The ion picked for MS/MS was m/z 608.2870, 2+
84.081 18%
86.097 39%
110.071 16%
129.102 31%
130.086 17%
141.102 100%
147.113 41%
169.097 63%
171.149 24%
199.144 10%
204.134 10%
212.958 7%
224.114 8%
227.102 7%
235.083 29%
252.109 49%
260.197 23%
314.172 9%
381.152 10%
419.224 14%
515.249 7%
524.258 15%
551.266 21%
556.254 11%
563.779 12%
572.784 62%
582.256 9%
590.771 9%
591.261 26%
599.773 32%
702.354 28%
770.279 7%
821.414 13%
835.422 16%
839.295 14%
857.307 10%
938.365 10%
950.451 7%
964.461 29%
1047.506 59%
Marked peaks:
147.113,y1
260.197,y2
835.422,y7
964.461,y8
551.266,y9(2+)
252.109,b2
381.152,b3
770.279,b6
857.307,b7
129.102,y1-H2O
130.086,y1-NH3
235.083,b2-NH3
839.295,b7-H2O
938.365,b8-H2O
224.114,a2
599.773,prec-NH3(2+)
84.081,Imm-K-NH3
86.097,Imm-L/I
110.071,Imm-H
Proposed sequence: NHEEEMSVLK [near certain, 99%]
Modifications: none; Chemical formula: C50H82N14O19S; Calculated mass: 1214.5601 Da; Mass error: -0.6 ppm; Matched intensity: 46%; Measured neutral mass: 1214.559 Da; Residues whose order the peaks leave open: E4-M6

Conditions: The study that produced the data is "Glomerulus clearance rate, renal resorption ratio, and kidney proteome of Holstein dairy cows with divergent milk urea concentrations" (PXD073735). Sampled organism(s): Bos taurus. Conditions of this sample: strain: German Holstein; material: kidney cortex and medulla; medium: total mixed ration, 15% crude protein. Peptides were generated by digestion with trypsin. Spectrometer: Q Exactive HF.